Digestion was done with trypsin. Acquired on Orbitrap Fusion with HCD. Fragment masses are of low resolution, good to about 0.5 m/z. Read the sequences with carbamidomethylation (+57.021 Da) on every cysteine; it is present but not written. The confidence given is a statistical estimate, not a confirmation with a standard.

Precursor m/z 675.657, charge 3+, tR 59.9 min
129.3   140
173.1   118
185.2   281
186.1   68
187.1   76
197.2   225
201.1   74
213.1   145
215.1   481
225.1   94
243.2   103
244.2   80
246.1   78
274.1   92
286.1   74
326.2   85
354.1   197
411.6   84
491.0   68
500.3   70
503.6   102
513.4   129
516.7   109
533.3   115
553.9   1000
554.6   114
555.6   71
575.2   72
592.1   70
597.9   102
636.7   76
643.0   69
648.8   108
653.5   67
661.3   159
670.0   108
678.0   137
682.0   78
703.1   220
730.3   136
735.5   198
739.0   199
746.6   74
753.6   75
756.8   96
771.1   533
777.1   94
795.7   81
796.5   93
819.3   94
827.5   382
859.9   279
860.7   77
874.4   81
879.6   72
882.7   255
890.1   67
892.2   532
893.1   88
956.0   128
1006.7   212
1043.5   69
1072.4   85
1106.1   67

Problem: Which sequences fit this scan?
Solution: EIELADRFENM(ox)GAQMVR (high)

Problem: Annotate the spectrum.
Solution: 274.1 [y2], 533.3 [y4], 661.3 [y6], 678.0 [y11(2+)], 735.5 [y12(2+)], 771.1 [y13(2+)], 892.2 [y15(2+)], 243.2 [b2], 225.1 [b2-H2O], 215.1 [a2], 827.5 [b7 or y14(2+)], 670.0 [p-H2O(3+)]

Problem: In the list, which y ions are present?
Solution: y2, y4, y6, y11, y12, y13 and y15.

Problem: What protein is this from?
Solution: Chaperonin GroEL (groEL, A0A1S1NYT7), residues 59 to 75 (shared; other genes: 1).

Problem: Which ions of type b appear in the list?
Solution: b2.